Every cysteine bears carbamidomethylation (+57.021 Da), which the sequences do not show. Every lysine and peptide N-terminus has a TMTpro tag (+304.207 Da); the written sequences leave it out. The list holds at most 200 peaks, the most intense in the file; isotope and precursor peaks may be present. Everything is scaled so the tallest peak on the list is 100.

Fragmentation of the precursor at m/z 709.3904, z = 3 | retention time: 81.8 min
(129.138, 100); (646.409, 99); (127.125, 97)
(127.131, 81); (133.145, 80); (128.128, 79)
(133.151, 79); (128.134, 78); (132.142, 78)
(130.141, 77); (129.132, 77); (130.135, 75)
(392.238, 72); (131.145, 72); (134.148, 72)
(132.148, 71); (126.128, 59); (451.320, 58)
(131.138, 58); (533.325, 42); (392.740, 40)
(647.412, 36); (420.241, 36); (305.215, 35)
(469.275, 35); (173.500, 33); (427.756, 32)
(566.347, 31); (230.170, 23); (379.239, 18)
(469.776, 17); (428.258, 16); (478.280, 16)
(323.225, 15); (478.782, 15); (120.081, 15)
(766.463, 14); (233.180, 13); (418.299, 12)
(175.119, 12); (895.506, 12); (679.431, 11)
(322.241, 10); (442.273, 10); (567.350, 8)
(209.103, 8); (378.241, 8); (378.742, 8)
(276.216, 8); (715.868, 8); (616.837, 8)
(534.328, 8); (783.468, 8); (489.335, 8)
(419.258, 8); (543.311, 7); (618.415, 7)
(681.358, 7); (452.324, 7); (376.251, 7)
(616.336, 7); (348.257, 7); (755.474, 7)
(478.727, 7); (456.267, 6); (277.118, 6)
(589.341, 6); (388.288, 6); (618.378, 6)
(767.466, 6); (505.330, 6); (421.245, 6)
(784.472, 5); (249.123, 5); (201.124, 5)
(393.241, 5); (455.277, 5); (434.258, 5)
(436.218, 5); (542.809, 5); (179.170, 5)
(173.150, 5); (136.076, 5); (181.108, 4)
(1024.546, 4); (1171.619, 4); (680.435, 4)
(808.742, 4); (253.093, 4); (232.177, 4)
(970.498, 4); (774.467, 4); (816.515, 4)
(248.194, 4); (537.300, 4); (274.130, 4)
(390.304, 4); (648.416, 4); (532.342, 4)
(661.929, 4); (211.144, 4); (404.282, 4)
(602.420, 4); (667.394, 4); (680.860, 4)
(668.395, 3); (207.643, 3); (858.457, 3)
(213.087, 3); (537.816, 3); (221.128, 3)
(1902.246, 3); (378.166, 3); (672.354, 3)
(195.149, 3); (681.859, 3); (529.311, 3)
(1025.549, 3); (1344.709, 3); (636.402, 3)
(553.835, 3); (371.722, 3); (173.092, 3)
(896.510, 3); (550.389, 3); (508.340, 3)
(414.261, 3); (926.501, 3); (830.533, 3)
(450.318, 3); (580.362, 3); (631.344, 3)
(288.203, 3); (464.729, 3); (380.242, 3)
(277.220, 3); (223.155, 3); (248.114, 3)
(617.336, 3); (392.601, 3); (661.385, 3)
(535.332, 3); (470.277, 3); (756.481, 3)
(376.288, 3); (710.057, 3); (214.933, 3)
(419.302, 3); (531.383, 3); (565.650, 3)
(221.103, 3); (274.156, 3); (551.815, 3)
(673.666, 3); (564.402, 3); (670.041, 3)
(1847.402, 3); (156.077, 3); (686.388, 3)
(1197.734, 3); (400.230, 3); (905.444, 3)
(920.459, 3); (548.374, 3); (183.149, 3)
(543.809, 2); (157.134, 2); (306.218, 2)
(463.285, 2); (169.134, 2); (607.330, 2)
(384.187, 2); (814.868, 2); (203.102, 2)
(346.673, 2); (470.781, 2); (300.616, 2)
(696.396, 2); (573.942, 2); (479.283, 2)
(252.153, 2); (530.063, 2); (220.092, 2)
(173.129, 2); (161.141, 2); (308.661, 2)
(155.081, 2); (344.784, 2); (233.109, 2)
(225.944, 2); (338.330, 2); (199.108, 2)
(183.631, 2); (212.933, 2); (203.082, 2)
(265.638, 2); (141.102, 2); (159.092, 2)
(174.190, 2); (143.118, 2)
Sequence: DILHATFEESLDK (99%)
Modified residues: only the fixed ones
Formula: C83[13C]14H154N18[15N]4O30
Monoisotopic mass: 2125.1552 Da
Error: -2.8 ppm
Protein's organism: Rattus norvegicus
Measured neutral mass: 2125.149 Da
Stretches of unproven order: none
What each peak is: 129.138 tag reporter, 646.409 b(3)+, 127.125 tag reporter, 127.131 tag reporter, 133.145 tag reporter, 128.128 tag reporter, 133.151 tag reporter, 128.134 tag reporter, 132.142 tag reporter, 130.141 tag reporter, 129.132 tag reporter, 130.135 tag reporter, 392.238 b(4)++, 131.145 tag reporter, 134.148 tag reporter, 132.148 tag reporter, 126.128 tag reporter, 451.320 y(1)+, 131.138 tag reporter, 533.325 b(2)+, 392.740 b(4)++ M+1, 647.412 b(3)+ M+1, 420.241 b(1)+, 305.215 intact tag, 469.275 b(6)-H2O++, 427.756 b(5)++, 566.347 y(2)+, 469.776 b(6)-H2O++ M+1, 428.258 b(5)++ M+1, 478.280 b(6)++, 478.782 b(6)++ M+1, 120.081 imm F, 766.463 y(4)+, 895.506 y(5)+, 679.431 y(3)+, 567.350 y(2)+ M+1, 209.103 internal HA, 616.837 b(8)++ M+1, 534.328 b(2)+ M+1, 783.468 b(4)+, 618.415 a(3)+, 452.324 y(1)+ M+1, 616.336 b(8)++, 755.474 a(4)+, 277.118 internal FE, 767.466 y(4)+ M+1, 505.330 a(2)+, 421.245 b(1)+ M+1, 784.472 b(4)+ M+1, 249.123 internal TF, 201.124 internal SL, 393.241 b(4)++ M+2, 542.809 b(7)-H2O++, 181.108 internal HA-CO, 1024.546 y(6)+, 1171.619 y(7)+, 680.435 y(3)+ M+1, 648.416 b(3)+ M+2, 680.860 b(9)++, 221.128 internal TF-CO, 378.166 internal TFE, 672.354 y(9)++, 1025.549 y(6)+ M+1, 173.092 internal AT, 896.510 y(5)+ M+1, 617.336 b(8)++ M+2, 535.332 b(2)+ M+2, 470.277 b(6)-H2O++ M+2, 756.481 a(4)+ M+1, 551.815 b(7)++, 306.218 intact tag M+1, 607.330 b(8)-H2O++, 470.781 b(6)-H2O++ M+3, 479.283 b(6)++ M+2, 173.129 internal SL-CO, 155.081 internal AT-H2O

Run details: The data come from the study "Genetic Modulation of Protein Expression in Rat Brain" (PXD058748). The biological material was derived from Rattus norvegicus. Experimental condition: material: whole brain. Protease for the digest: trypsin. Mass spectrometer: Orbitrap Fusion. Fragmentation method: HCD.